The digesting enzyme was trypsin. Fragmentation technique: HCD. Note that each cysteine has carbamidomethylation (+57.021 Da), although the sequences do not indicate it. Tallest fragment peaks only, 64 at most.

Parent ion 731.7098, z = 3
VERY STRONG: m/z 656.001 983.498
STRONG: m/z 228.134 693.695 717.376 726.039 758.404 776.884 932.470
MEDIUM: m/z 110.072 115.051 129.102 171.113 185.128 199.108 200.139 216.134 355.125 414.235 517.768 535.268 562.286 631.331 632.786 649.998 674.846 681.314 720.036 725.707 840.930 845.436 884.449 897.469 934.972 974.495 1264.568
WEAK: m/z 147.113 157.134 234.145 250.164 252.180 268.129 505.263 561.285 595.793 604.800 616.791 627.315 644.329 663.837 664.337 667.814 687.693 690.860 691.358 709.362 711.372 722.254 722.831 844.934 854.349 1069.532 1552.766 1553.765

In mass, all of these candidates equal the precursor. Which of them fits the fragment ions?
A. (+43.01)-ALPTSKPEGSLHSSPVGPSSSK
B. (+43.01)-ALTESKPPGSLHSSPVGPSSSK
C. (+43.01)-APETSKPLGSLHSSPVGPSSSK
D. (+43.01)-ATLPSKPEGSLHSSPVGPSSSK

Answer: A

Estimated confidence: 99%
Fragment matches: y(20)+++ (656.001) | y(20)++ (983.498) | p-NH3+++ (726.039) | y(16)++ (776.884) | b(2) (228.134) | y(10) (932.470) | y(8) (758.404) | y(21)+++ (693.695) | PT internal (199.108) | PT-CO internal (171.113) | Imm-H (110.072) | y(11)++ (535.268) | p-H2O+++ (725.707) | y(9) (845.436) | PTSK internal (414.235) | y(19)++ (934.972) | b(12)++ (631.331) | b(1) (115.051) | b(13)++ (674.846) | y(6) (562.286) | a(2) (200.139) | y(18)++ (884.449) | y(1)-H2O (129.102) | y(20)-H2O++ (974.495) | y(17)++ (840.930) | y(2)-H2O (216.134) | y(2) (234.145) | b(14)-H2O++ (709.362) | y(14)++ isotope (664.337) | y(11) (1069.532) | y(7)-NH3 (644.329) | y(5) (505.263) | y(14)++ (663.837) | y(1) (147.113) | y(16) isotope (1553.765) | b(17)++ (844.934) | y(16) (1552.766)